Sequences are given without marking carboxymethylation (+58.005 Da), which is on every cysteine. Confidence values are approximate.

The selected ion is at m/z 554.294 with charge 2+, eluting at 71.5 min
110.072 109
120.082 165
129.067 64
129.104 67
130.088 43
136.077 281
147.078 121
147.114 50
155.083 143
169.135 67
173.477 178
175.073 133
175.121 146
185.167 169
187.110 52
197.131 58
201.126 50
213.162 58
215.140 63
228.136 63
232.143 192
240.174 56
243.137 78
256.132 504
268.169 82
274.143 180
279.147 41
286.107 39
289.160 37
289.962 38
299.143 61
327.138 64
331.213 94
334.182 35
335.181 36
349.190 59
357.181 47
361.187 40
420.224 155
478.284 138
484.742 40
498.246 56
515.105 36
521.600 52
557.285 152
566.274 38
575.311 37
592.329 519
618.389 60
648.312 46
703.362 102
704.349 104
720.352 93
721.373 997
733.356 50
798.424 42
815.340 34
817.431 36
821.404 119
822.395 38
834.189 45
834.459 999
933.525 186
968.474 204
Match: SSVLENFVGR
ID confidence: confident, 99%
Modified residues: none
Elemental formula: C48H78N14O16
Calculated mass: 1106.5720 Da
Intensity explained: 63%
Measured neutral mass: 1106.573 Da
Stretches of unproven order: none
Ions assigned:
120.082 imm(F)
147.078 a2
175.073 b2
175.121 y1
185.167 int. VL-CO
187.110 int. SV
213.162 int. VL
215.140 int. LE-CO
232.143 y2
243.137 int. LE
256.132 b3-H2O
274.143 b3
331.213 y3
357.181 int. LEN
361.187 y6(2+)
478.284 y4
592.329 y5
703.362 y6-H2O
704.349 y6-NH3
721.373 y6
817.431 y7-NH3
834.459 y7
933.525 y8

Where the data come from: The analysed material came from Sus scrofa. The sample: material: small intestinal submucosa; treatment: decellularized (commercial). Proteins were proteolysed with trypsin. Note that the instrument was Orbitrap Fusion.